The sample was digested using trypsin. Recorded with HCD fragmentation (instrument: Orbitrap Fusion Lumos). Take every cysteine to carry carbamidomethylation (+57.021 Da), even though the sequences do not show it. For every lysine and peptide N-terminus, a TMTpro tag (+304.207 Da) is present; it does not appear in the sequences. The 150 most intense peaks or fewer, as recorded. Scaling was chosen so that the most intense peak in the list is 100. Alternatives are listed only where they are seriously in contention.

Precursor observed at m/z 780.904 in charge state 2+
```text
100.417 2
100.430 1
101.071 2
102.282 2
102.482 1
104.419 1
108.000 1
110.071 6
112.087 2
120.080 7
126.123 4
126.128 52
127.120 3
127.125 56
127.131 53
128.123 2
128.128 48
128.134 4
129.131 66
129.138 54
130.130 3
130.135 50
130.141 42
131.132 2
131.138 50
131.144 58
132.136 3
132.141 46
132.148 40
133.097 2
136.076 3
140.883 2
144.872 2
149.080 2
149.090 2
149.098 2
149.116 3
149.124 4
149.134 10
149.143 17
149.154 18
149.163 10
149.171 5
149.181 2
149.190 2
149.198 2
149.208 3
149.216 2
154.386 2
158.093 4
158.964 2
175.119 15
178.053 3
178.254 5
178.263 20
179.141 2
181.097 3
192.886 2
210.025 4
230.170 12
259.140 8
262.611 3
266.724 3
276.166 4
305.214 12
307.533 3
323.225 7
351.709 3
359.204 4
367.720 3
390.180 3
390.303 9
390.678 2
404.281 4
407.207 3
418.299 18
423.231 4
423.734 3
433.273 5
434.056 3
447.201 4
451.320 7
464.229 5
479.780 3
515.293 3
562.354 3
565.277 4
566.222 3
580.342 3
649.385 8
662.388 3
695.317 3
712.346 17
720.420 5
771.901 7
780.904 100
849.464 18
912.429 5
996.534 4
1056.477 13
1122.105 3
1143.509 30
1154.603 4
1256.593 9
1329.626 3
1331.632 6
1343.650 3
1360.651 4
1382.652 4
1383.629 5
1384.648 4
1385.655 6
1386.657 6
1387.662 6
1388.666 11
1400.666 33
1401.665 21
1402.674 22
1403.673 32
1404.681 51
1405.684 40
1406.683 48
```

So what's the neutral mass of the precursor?
Computed: 1559.793 Da. Method: (m/z − 1.00728) × 2.

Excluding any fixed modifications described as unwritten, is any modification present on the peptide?
No.

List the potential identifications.
LSGSAEFTGMTR
ID confidence: 99%

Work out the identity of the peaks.
112.087 = R-NH3 immonium, 120.080 = F immonium, 126.123 = reporter ion, 126.128 = reporter ion, 127.120 = reporter ion, 127.125 = reporter ion, 127.131 = reporter ion, 128.123 = reporter ion, 128.128 = reporter ion, 128.134 = reporter ion, 129.131 = reporter ion, 129.138 = reporter ion, 130.130 = reporter ion, 130.135 = reporter ion, 130.141 = reporter ion, 131.132 = reporter ion, 131.138 = reporter ion, 131.144 = reporter ion, 132.136 = reporter ion, 132.141 = reporter ion, 132.148 = reporter ion, 158.093 = y1-NH3, 175.119 = y1, 259.140 = y2-NH3, 276.166 = y2, 305.214 = intact tag, 390.180 = y3-NH3, 390.303 = a1, 407.207 = y3, 418.299 = b1, 447.201 = y4-NH3, 464.229 = y4, 562.354 = b3, 565.277 = y5, 649.385 = b4, 695.317 = y6-NH3, 712.346 = y6, 720.420 = b5, 771.901 = p-H2O²⁺, 780.904 = p²⁺, 849.464 = b6, 912.429 = y8, 996.534 = b7, 1056.477 = y10, 1143.509 = y11, 1154.603 = b9

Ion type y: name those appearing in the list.
y1, y2, y3, y4, y5, y6, y8, y10 and y11.